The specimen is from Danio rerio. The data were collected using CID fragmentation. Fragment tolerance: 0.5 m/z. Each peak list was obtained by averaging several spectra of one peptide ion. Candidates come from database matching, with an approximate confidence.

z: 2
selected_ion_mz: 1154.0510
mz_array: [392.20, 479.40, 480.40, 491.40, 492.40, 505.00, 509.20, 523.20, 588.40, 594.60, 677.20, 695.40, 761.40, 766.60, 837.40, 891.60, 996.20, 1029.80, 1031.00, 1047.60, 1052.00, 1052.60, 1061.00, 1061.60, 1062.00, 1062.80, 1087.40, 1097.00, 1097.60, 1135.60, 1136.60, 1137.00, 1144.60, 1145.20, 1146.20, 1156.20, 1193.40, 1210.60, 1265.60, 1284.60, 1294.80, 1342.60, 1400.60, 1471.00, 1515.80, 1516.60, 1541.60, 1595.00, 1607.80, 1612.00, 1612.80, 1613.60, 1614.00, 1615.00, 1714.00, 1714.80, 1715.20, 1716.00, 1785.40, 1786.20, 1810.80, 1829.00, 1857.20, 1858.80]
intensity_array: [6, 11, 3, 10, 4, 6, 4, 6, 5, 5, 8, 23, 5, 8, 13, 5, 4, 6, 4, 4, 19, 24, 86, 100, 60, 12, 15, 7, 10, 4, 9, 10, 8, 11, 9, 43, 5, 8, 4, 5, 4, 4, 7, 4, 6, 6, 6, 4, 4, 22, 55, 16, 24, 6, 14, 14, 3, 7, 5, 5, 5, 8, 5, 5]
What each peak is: y4 = 392.20 | y5 = 479.40 | y8 = 766.60 | y9 = 837.40 | y17 = 1515.80 | y18 = 1612.80 | y19 = 1714.00 | y24(2+) = 1061.00 | b6 = 523.20 | b7 = 594.60 | b8 = 695.40 | b17 = 1471.00 | b21 = 1829.00 | y10-NH3 = 891.60 | y18-H2O = 1595.00 | b15-H2O = 1294.80 | parent-H2O(2+) = 1145.20 | y5 isotope = 480.40 | y19 isotope = 1714.80
Rank 1: DAPPAAATPSSGSTTSAATSVSSASK - high, 90%
PTMs: none
Calculated mass: 2306.0874 Da
Matched intensity: 35%
From protein: Poly [ADP-ribose] polymerase 1 (parp1, Q5RHR0)
Location: 354-379